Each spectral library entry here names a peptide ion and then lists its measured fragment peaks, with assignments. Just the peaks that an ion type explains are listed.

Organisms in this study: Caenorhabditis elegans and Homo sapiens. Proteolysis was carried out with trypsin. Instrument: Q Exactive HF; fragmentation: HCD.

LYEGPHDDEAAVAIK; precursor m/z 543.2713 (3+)
mz:129.103 ab:25 [y1-H2O]
mz:130.087 ab:19 [y1-NH3]
mz:136.076 ab:100 [Y immonium]
mz:147.113 ab:41 [y1]
mz:235.119 ab:3 [internal PH]
mz:242.150 ab:3 [internal AAV]
mz:249.160 ab:50 [a2]
mz:260.197 ab:18 [y2]
mz:265.119 ab:3 [internal YE-CO]
mz:277.155 ab:8 [b2]
mz:293.114 ab:4 [internal YE]
mz:331.234 ab:14 [y3]
mz:430.305 ab:3 [y4]
mz:534.770 ab:13 [y10²⁺]
mz:583.299 ab:5 [y11²⁺]
mz:611.807 ab:9 [y12²⁺]
mz:667.322 ab:12 [y13-H2O²⁺]
mz:676.325 ab:5 [y13²⁺]
mz:757.867 ab:9 [y14²⁺]
mz:931.477 ab:8 [y9]
mz:1068.532 ab:3 [y10]
Certainty: very strong

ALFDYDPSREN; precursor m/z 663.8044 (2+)
mz:102.056 ab:12 [E immonium]
mz:112.088 ab:5 [R-NH3 immonium]
mz:120.081 ab:91 [F immonium]
mz:133.061 ab:7 [y1]
mz:136.076 ab:78 [Y immonium]
mz:157.097 ab:5 [internal PS-CO]
mz:157.134 ab:66 [a2]
mz:185.092 ab:5 [internal PS]
mz:185.129 ab:40 [b2]
mz:213.087 ab:9 [internal DP]
mz:235.107 ab:13 [internal FD-CO]
mz:244.090 ab:8 [y2-H2O]
mz:251.103 ab:9 [internal DY-CO]
mz:263.103 ab:21 [internal FD]
mz:279.096 ab:9 [internal DY]
mz:301.649 ab:4 [y5²⁺]
mz:376.187 ab:5 [internal LFD]
mz:585.264 ab:24 [y5-NH3]
mz:602.290 ab:100 [y5]
mz:717.314 ab:13 [y6]
mz:863.351 ab:4 [y7-NH3]
mz:880.381 ab:20 [y7]
mz:978.379 ab:4 [y8-NH3]
mz:995.407 ab:21 [y8]
mz:1125.449 ab:4 [y9-NH3]
mz:1142.486 ab:13 [y9]
Certainty: very strong

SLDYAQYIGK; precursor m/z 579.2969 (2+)
mz:84.045 ab:8 [Q-NH3 immonium]
mz:84.082 ab:10 [K-NH3 immonium]
mz:86.097 ab:64 [L/I immonium]
mz:101.072 ab:9 [Q immonium]
mz:129.103 ab:17 [y1-H2O]
mz:130.087 ab:10 [y1-NH3]
mz:136.076 ab:17 [Y immonium]
mz:143.118 ab:4 [internal IG-CO]
mz:147.113 ab:17 [y1]
mz:171.113 ab:4 [internal IG]
mz:173.129 ab:100 [a2]
mz:183.113 ab:3 [b2-H2O]
mz:186.124 ab:4 [y2-H2O]
mz:187.108 ab:5 [y2-NH3]
mz:200.104 ab:7 [internal AQ]
mz:201.123 ab:26 [b2]
mz:204.135 ab:16 [y2]
mz:229.119 ab:4 [internal LD]
mz:251.104 ab:9 [internal DY-CO]
mz:279.098 ab:8 [internal DY]
mz:316.150 ab:12 [b3]
mz:317.219 ab:10 [y3]
mz:350.134 ab:6 [internal DYA]
mz:363.166 ab:12 [internal YAQ]
mz:478.195 ab:5 [internal DYAQ]
mz:480.282 ab:9 [y4]
mz:608.340 ab:3 [y5]
mz:842.444 ab:5 [y7]
mz:957.463 ab:8 [y8]
Certainty: very strong

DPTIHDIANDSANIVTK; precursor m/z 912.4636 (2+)
mz:129.103 ab:35 [y1-H2O]
mz:130.086 ab:15 [y1-NH3]
mz:147.113 ab:48 [y1]
mz:185.092 ab:10 [a2]
mz:186.087 ab:11 [internal AN]
mz:199.108 ab:13 [internal PT]
mz:200.139 ab:11 [internal NI-CO]
mz:201.123 ab:23 [internal VT]
mz:213.087 ab:16 [b2]
mz:228.134 ab:13 [internal NI]
mz:230.150 ab:22 [y2-H2O]
mz:248.161 ab:100 [y2]
mz:251.150 ab:14 [internal IH]
mz:253.094 ab:34 [internal HD]
mz:296.124 ab:89 [b3-H2O]
mz:314.134 ab:73 [b3]
mz:329.218 ab:12 [y3-H2O]
mz:347.230 ab:54 [y3]
mz:366.178 ab:32 [internal IHD]
mz:409.208 ab:29 [b4-H2O]
mz:437.212 ab:12 [internal HDIA]
mz:460.314 ab:12 [y4]
mz:489.239 ab:10 [b9²⁺]
mz:536.279 ab:13 [a5]
mz:546.750 ab:10 [b10²⁺]
mz:564.278 ab:46 [b5]
mz:574.357 ab:12 [y5]
mz:581.263 ab:21 [b11-H2O²⁺]
mz:590.266 ab:17 [b11²⁺]
mz:616.778 ab:20 [b12-H2O²⁺]
mz:674.300 ab:12 [b13-NH3²⁺]
mz:677.361 ab:11 [internal PTIHDI]
mz:679.308 ab:26 [b6]
mz:682.807 ab:19 [b13²⁺]
mz:699.356 ab:74 [y13²⁺]
mz:732.426 ab:28 [y7]
mz:792.391 ab:22 [b7]
mz:847.450 ab:16 [y8]
mz:854.946 ab:50 [y16²⁺]
mz:863.422 ab:25 [b8]
mz:961.494 ab:17 [y9]
mz:977.469 ab:16 [b9]
mz:1032.532 ab:40 [y10]
mz:1092.488 ab:14 [b10]
mz:1145.620 ab:26 [y11]
mz:1250.553 ab:19 [b12]
mz:1260.656 ab:48 [y12]
mz:1364.619 ab:37 [b13]
mz:1397.698 ab:69 [y13]
mz:1477.688 ab:13 [b14]
Certainty: very strong